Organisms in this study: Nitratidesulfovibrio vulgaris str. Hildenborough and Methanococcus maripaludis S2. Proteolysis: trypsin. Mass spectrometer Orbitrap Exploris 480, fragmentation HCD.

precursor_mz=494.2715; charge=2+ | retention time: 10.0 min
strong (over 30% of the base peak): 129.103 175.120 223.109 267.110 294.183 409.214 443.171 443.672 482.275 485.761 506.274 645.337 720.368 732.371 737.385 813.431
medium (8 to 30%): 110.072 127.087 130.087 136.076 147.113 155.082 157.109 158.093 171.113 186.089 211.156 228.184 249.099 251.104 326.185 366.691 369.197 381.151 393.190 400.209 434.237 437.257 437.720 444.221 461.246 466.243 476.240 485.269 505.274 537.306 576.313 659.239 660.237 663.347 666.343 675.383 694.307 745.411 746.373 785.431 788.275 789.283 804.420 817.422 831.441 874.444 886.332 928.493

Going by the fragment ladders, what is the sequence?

At charge 2+, a precursor m/z of 494.2715 gives a neutral mass of 986.528 Da.

y series, read from the C-terminus, starting from water plus a proton (19.018):
y1 175.120: +156.102 = R
y? 434.237: +259.117 = possibly C + R, or K + M, or M + Q (order not shown)
y? 505.274: +71.037 = A
y? 576.313: +71.039 = A
y? 663.347: +87.034 = S
y? 720.368: +57.021 = G
y? 817.422: +97.054 = P
y? 874.444: +57.022 = G
What is left from the last y ion to MH+: 113.09 = L/I

Result: LGPGSAA[259.117 Da]R, incomplete where a mass is shown. L = Leu or Ile.

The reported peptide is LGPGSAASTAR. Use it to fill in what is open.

Gap 259.117 -> STA (259.117)
Calculated mass 986.515 Da; observed 986.528 Da.

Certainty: 99%
Peak identities: 175.120 [y1] | 434.237 [y4] | 505.274 [y5] | 576.313 [y6] | 663.347 [y7] | 720.368 [y8] | 817.422 [y9] | 409.214 [y9++] | 874.444 [y10] | 437.720 [y10++] | 171.113 [b2] | 157.109 [y1-H2O] | 158.093 [y1-NH3] | 645.337 [y7-H2O] | 400.209 [y9-H2O++]